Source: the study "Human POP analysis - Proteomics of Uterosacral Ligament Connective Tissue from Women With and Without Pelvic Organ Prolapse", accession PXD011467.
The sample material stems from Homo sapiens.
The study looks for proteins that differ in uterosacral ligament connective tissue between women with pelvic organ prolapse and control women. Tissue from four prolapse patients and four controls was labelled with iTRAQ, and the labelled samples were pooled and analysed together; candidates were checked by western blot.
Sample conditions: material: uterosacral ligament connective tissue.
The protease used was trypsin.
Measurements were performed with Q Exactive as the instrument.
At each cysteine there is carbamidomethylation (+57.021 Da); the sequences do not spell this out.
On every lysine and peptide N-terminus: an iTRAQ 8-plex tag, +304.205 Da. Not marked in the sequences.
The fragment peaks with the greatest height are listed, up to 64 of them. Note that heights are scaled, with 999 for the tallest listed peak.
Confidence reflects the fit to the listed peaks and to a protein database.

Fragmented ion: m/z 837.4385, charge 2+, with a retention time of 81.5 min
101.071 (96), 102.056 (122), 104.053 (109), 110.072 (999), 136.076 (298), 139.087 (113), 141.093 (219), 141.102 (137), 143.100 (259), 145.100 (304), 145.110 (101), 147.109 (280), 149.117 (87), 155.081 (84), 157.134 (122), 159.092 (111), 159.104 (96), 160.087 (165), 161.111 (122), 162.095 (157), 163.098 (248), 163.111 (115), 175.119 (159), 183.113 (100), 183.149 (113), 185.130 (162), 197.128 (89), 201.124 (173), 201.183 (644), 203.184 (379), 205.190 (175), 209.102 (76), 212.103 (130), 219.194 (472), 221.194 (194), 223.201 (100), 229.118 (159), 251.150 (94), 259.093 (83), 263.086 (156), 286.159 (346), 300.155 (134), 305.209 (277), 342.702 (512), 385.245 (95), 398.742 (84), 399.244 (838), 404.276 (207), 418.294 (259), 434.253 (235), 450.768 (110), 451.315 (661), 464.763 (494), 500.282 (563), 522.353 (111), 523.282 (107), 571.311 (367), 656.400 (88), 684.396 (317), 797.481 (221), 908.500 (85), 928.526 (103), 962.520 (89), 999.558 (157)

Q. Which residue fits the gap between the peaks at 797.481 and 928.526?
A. With a residue mass of 131.040, methionine (M) matches the gap of 131.045.

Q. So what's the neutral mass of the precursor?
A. Applying (m/z − 1.00728) × 2 yields 1672.862 Da.

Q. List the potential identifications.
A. EHLLMALADLDE
Certainty: 99%

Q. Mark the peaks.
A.
- 102.056: Imm-E
- 104.053: Imm-M
- 110.072: Imm-H
- 263.086: y(2)
- 300.155: internal LAD
- 305.209: cleaved tag
- 434.253: b(1)
- 500.282: b(6)^2+
- 571.311: b(2)
- 656.400: a(3)
- 684.396: b(3)
- 797.481: b(4)
- 928.526: b(5)
- 999.558: b(6)